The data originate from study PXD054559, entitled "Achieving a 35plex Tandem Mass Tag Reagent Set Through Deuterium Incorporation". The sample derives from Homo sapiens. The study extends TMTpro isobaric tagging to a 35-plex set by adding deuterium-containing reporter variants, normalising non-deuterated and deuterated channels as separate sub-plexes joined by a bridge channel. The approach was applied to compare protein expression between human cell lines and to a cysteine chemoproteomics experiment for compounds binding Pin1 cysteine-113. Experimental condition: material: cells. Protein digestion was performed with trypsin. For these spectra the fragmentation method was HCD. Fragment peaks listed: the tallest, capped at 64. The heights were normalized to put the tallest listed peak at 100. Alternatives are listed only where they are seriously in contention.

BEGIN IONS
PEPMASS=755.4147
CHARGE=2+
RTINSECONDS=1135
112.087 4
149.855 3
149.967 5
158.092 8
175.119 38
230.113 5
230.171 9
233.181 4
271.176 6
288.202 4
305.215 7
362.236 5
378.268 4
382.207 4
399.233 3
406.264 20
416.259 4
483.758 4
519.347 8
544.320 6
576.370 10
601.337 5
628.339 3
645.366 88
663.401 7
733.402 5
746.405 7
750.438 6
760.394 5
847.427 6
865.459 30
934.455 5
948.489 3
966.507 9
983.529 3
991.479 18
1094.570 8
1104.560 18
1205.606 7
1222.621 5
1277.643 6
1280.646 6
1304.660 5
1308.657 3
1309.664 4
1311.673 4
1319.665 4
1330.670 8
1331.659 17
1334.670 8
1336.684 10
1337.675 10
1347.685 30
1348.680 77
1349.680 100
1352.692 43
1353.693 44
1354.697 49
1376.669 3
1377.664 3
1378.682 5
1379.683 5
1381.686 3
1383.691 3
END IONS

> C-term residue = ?
Arginine (R)

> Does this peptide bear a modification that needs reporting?
Yes, it carries a TMTpro tag on the N-terminus.

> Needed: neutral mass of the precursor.
Multiplying (m/z − 1.00728) by 2 gives a neutral mass of 1508.815 Da.

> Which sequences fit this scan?
(+304.21)-TLGSSDTQQLR
Match confidence: 99%

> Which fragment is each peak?
112.09 -> R-NH3 immonium | 158.09 -> y1-NH3 | 175.12 -> y1 | 271.18 -> y2-NH3 | 288.20 -> y2 | 305.22 -> whole tag | 378.27 -> a1 | 399.23 -> y3-NH3 | 406.26 -> b1 | 416.26 -> y3 | 519.35 -> b2 | 544.32 -> y4 | 576.37 -> b3 | 628.34 -> y5-NH3 | 645.37 -> y5 | 663.40 -> b4 | 746.41 -> precursor-H2O++ | 750.44 -> b5 | 760.39 -> y6 | 847.43 -> y7 | 865.46 -> b6 | 934.46 -> y8 | 948.49 -> b7-H2O | 966.51 -> b7 | 991.48 -> y9 | 1094.57 -> b8 | 1104.56 -> y10 | 1205.61 -> b9-NH3 | 1222.62 -> b9

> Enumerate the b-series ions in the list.
b1, b2, b3, b4, b5, b6, b7, b8 and b9.

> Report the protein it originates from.
BUD13 homolog (BUD13, Q9BRD0), residues 255 to 265.

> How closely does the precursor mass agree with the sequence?
The m/z should be 755.4132 in theory, so the error is +1.9 ppm.

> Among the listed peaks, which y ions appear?
y1, y2, y3, y4, y5, y6, y7, y8, y9 and y10.